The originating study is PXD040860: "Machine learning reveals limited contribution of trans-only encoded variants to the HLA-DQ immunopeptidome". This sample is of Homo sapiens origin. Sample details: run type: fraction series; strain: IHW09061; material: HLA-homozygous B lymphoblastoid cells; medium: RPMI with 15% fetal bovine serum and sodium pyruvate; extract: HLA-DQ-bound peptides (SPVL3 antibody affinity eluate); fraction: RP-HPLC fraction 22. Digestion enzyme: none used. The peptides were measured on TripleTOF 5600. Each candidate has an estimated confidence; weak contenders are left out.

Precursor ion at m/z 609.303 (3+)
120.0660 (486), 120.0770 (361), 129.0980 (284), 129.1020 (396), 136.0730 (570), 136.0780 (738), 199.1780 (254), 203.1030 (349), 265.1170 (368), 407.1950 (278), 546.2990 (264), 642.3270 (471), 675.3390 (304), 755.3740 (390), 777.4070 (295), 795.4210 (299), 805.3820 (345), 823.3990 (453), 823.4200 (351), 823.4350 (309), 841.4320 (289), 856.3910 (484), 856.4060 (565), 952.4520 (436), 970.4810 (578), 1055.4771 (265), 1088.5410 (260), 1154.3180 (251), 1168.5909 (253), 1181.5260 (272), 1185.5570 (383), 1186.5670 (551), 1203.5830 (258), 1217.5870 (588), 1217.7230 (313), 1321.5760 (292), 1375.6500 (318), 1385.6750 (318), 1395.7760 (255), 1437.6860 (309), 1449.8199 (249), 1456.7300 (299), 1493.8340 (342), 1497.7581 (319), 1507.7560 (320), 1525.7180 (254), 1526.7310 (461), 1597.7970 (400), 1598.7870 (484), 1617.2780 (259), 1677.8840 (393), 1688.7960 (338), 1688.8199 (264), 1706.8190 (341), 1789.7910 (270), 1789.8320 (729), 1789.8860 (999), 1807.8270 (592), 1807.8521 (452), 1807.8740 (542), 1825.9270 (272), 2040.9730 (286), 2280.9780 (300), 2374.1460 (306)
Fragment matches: 120.0660 -> y1 +T | 755.3740 -> y7 | 856.4060 -> y8 +T | 546.2990 -> b4 | 823.4200 -> b6 +NY | 970.4810 -> b7 +F | 1186.5670 -> b9 +TD | 1385.6750 -> b11 +KA | 1456.7300 -> b12 +A | 1706.8190 -> b14 +SY | 265.1170 -> y2-H2O | 642.3270 -> b5-H2O | 805.3820 -> b6-H2O | 952.4520 -> b7-H2O | 1525.7180 -> b13-H2O | 1526.7310 -> b13-NH3 | 1688.7960 -> b14-H2O | 795.4210 -> a6 | 136.0780 -> immonium Y
Interpretation: EFLRNYFTDKAASYT
Match confidence: firm
Elemental formula: C84H120N20O26
Monoisotopic mass: 1824.8683 Da
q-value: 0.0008
Source protein: Desmoglein-2 (DSG2, Q14126)
Position in protein: 770-784
Neutral mass: 1824.887 Da
Residues the ladder does not order: E1-R4, N5-Y6, K10-A11, S13-Y14